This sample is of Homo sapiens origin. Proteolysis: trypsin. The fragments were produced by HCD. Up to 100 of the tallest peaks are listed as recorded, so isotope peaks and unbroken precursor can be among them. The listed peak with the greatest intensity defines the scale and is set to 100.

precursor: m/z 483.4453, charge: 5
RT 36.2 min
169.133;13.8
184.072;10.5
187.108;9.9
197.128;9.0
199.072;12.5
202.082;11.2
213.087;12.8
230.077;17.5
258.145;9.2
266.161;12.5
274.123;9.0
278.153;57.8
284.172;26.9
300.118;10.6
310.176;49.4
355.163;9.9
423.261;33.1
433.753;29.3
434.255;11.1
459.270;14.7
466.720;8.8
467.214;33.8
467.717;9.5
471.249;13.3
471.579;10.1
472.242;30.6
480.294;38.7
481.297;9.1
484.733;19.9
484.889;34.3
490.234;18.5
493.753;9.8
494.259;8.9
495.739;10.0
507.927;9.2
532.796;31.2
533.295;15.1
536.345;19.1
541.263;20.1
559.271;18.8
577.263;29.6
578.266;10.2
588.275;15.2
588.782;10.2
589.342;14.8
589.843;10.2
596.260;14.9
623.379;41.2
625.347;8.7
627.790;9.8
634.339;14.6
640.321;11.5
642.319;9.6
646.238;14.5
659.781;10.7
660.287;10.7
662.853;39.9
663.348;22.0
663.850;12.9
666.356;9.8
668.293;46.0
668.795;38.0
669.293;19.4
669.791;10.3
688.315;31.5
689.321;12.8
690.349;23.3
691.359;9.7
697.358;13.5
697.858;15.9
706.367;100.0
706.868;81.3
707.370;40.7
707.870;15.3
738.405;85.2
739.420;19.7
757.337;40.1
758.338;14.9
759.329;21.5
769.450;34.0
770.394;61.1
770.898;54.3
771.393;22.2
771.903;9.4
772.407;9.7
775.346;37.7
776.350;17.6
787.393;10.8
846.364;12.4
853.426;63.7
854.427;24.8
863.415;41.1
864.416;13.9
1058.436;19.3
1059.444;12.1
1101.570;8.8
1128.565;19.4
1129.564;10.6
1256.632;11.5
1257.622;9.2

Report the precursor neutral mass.
It is 2412.190 Da, since (m/z − 1.00728) × 5 gives that value.

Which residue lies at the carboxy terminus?
That is lysine (K).

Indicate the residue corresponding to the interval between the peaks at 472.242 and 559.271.
It works out to 87.029, which fits serine (S) (residue mass 87.032).

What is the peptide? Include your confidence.
KEDVSESVGASGQRPVFC(+57.02)PVHK (prob. 99%)

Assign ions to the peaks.
- b2, 258.145
- y2-H2O, 266.161
- y2, 284.172
- b3-H2O, 355.163
- y12+++, 471.249
- y12+++ iso1, 471.579
- b4, 472.242
- y4, 480.294
- y4 iso1, 481.297
- b5-H2O, 541.263
- b5, 559.271
- y10++, 634.339
- y5, 640.321
- y11++, 662.853
- b6, 688.315
- b6 iso1, 689.321
- y12-H2O++, 697.358
- y12-NH3++, 697.858
- y12++, 706.367
- y12++ iso1, 706.868
- y12++ iso2, 707.370
- y12++ iso3, 707.870
- b7-H2O, 757.337
- b7-H2O iso1, 758.338
- y14++, 770.394
- y14++ iso1, 770.898
- y14++ iso2, 771.393
- b7, 775.346
- b7 iso1, 776.350
- y6, 787.393
Looks chimeric with: IC(+57.02)ANHYISPDMK/3 at m/z 483.56, with b2 274.123, y2 278.153, y4 490.234, y5 577.263, b5 596.260, y6 690.349, b6 759.329